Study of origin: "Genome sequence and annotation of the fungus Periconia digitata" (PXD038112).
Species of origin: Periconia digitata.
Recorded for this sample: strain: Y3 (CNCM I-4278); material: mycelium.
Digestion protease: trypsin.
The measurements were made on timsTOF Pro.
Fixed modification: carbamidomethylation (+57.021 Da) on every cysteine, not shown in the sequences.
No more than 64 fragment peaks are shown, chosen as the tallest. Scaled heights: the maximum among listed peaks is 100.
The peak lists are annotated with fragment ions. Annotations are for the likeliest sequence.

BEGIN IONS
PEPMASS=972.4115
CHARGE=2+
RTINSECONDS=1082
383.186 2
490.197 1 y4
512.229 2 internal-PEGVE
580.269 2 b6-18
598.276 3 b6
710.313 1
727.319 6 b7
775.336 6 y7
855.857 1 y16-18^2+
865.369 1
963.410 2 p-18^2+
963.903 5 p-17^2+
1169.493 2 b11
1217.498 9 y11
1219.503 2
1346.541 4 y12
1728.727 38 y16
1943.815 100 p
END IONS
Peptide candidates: {"NTPEGVEPETDPSTYNGH": 0.90}
Elemental formula: C81H118N22O34; Error: -5.0 ppm; Matched intensity: 97%; Cleavages seen: 5 of 17; Protein match: Cyanide hydratase (PDIGIT_LOCUS6106, A0A9W4UBP4); Organism: Periconia digitata